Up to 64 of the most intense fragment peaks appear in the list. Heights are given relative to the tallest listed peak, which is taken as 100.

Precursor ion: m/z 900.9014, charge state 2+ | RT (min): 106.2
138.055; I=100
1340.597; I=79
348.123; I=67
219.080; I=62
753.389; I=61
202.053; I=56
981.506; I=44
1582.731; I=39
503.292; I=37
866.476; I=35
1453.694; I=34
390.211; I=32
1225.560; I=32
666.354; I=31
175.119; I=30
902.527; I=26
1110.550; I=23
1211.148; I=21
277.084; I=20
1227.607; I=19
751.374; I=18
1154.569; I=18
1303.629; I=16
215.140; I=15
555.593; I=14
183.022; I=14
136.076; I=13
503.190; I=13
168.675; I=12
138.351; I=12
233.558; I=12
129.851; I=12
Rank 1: AM(ox)ELDDEDISYLTNR, probability 0.50 or AM(ox)EIDDEDISYITNR, probability 0.50
Precursor neutral mass: 1799.788 Da
Peak labels, taking the likeliest candidate: y11 (1340.597), b3 (348.123), b2 (219.080), y6 (753.389), y8 (981.506), y13 (1582.731), y4 (503.292), y7 (866.476), y12 (1453.694), y3 (390.211), y10 (1225.560), y5 (666.354), y1 (175.119), y9 (1110.550), int(M(ox)E) (277.084), int(LT) (215.140), Y immonium (136.076)

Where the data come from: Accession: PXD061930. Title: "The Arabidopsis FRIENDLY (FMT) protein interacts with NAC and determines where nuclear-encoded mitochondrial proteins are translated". Species sampled: Arabidopsis thaliana. Recorded for this sample: material: seedlings; time: 8 days growth, 6 h biotin labelling; medium: liquid medium; extract: streptavidin-purified biotinylated proteins, on-bead trypsin digest. Peptides were generated by digestion with trypsin. The measurements were made on Q Exactive Plus.